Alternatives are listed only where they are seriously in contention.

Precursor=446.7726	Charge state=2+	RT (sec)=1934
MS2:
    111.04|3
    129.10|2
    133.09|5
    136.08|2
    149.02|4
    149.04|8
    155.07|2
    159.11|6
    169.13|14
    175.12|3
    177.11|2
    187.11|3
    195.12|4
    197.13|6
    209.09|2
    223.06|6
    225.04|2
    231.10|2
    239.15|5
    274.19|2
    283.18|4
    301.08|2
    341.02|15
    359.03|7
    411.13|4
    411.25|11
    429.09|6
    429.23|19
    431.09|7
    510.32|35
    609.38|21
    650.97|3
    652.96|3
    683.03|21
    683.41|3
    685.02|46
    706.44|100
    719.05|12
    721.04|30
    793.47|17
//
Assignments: y6 = 706.44 | y4 = 510.32 | y5 = 609.38 | y7 = 793.47 | internal PV-CO = 169.13 | y3 = 411.25 | internal PV = 197.13 | a2 = 159.11 | y1 = 175.12 | b2 = 187.11 | y2 = 274.19
Top candidate: VSPVVHVR (99%)
Calculated monoisotopic mass: 891.5290 Da
Precursor error: +1.8 ppm
Explained intensity: 49%
Bond coverage: 7 of 7
Protein's organism: Homo sapiens
Measured neutral mass: 891.531 Da
Order not shown by the fragments: none

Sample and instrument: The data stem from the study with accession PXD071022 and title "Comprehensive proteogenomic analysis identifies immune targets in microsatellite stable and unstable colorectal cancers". Sample organism: Homo sapiens. Recorded for this sample: material: primary tumor tissue (colon); clinical group: gastrointestinal stromal tumor; extract: HLA class I peptides (W6/32 immunoprecipitation). Digestion protocol: none (no protease). Instrument: Orbitrap Ascend.